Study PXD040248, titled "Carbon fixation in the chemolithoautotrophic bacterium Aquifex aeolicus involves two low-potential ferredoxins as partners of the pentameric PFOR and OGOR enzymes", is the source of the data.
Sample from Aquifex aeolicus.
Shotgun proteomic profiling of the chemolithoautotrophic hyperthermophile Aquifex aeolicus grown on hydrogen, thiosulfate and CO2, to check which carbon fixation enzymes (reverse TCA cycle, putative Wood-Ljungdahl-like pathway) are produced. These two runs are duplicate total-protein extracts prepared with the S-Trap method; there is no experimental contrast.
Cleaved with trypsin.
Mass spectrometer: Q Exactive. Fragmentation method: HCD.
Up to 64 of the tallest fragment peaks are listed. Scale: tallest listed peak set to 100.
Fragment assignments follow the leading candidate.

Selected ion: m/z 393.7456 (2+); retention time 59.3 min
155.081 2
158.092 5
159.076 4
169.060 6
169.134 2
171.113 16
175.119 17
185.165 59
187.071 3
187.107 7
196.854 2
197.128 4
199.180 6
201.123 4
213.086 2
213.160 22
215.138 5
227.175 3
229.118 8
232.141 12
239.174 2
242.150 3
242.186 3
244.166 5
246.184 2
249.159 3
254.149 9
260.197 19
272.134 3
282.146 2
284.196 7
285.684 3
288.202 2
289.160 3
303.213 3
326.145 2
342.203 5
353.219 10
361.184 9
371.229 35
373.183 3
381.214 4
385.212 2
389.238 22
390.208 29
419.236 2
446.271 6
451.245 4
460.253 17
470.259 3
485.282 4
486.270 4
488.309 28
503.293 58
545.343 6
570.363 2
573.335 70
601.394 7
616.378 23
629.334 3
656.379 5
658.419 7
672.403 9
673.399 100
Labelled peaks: 175.119 -> y1; 289.160 -> y2; 390.208 -> y3; 503.293 -> y4; 616.378 -> y5; 673.399 -> y6; 171.113 -> b2; 284.196 -> b3; 158.092 -> y1-NH3; 272.134 -> y2-NH3; 373.183 -> y3-NH3; 485.282 -> y4-H2O; 486.270 -> y4-NH3
Peptide: IGILTNR, probability 99%
Formula: C34H63N11O10 | Precursor error: +0.9 ppm | Bonds covered: 6 of 6 | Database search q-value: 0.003 | From protein: Inosine-5'-monophosphate dehydrogenase (guaB, O67820) | Taxon: Aquifex aeolicus | Neutral mass: 785.477 Da